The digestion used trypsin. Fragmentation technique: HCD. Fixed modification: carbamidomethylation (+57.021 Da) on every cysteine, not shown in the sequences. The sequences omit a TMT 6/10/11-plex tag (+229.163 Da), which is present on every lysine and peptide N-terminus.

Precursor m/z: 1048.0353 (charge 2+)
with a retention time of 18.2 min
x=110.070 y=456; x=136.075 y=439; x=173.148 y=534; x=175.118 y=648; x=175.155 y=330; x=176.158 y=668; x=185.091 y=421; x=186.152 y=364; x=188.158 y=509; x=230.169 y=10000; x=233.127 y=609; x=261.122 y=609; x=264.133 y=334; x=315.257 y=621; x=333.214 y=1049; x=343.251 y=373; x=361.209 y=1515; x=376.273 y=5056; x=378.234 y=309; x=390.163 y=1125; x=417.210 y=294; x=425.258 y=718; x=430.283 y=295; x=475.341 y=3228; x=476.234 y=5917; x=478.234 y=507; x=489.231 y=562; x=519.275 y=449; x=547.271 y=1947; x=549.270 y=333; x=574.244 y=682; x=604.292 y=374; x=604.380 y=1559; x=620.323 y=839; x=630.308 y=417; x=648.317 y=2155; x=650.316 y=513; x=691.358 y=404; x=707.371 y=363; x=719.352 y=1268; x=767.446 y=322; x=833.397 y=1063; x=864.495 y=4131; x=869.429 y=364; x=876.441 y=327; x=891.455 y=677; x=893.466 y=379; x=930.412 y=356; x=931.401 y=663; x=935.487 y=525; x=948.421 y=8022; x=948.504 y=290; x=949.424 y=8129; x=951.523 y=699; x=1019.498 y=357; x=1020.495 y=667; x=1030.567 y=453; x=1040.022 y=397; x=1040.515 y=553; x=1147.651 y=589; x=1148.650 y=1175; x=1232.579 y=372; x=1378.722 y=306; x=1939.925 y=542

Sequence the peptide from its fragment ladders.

With a charge of 2+, the precursor at m/z 1048.0353 amounts to 2094.056 Da as a neutral molecule.

Reading from the C-terminal end, the y series starts at water plus a proton (19.018):
y1 376.273: +357.255 = K(+229.16)
y2 475.341: +99.068 = V
y3 604.380: +129.039 = E
y4 767.446: +163.066 = Y
y5 864.495: +97.049 = P
y6 951.523: +87.028 = S
y8 1147.651: +196.128 = a gap, perhaps P + V
Between the last y ion and the whole peptide (MH+): 947.41 = unidentified residues

b series (read from the N-terminus; start 1.007, a proton):
b1 361.209: +360.202 = M with the terminal +229.16
b2 476.234: +115.025 = D
b3 547.271: +71.037 = A
b4 648.317: +101.046 = T
b5 719.352: +71.035 = A
b6 833.397: +114.045 = N
b7 948.421: +115.024 = D

The steps fix MDATAND[196.128]SPYEVK, where a mass stands for residues that they leave open.

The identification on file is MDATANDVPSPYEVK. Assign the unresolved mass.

Gap 196.128 -> VP (196.121)
Calculated mass 2094.071 Da; observed 2094.056 Da.

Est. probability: 0.99
Interpreted peaks:
y1 376.273
y2 475.341
y3 604.380
y4 767.446
y5 864.495
y6 951.523
y8 1147.651
b1 361.209
b2 476.234
b3 547.271
b4 648.317
b5 719.352
b6 833.397
b7 948.421
y7-18 1030.567
b4-18 630.308
b7-18 930.412
b7-17 931.401
a1 333.214
a3 519.275
a4 620.323
a5 691.358
int PS 185.091
int PY-28 233.127
int PY 261.122
int PYE 390.163
int PYEV 489.231
int PSPYE 574.244
Y immonium 136.075
intact tag 230.169
b7+i 949.424